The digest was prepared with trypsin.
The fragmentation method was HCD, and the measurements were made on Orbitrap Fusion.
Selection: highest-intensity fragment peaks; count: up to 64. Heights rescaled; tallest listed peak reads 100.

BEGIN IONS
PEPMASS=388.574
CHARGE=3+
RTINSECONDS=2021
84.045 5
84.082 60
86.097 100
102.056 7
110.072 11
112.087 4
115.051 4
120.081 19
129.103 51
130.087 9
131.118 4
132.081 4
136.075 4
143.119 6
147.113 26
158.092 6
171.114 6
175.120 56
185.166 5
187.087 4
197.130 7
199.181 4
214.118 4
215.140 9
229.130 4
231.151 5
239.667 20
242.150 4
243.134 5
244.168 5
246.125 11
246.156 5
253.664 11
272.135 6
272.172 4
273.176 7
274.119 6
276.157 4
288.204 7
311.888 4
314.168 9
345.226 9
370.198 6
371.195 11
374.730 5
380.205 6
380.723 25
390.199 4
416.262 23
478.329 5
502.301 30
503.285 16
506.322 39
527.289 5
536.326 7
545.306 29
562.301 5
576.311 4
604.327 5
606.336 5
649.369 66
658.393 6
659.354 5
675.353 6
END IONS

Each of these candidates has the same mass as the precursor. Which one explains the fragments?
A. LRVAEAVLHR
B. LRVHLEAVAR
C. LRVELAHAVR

B
Matched fragment ions of the b and y series: 1 for A, 9 for B and 2 for C.

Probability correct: 0.99
Peaks accounted for: E-H2O immonium (84.045) | L/I immonium (86.097) | E immonium (102.056) | H immonium (110.072) | R-NH3 immonium (112.087) | y1-NH3 (158.092) | y1 (175.120) | y2-NH3 (229.130) | int AVA (242.150) | y2 (246.156) | b4 2+ (253.664) | y3 (345.226) | int EAVA (371.195) | b6 2+ (374.730) | y4 (416.262) | a4 (478.329) | b4 (506.322) | y5-H2O (527.289) | y5 (545.306) | y6 (658.393)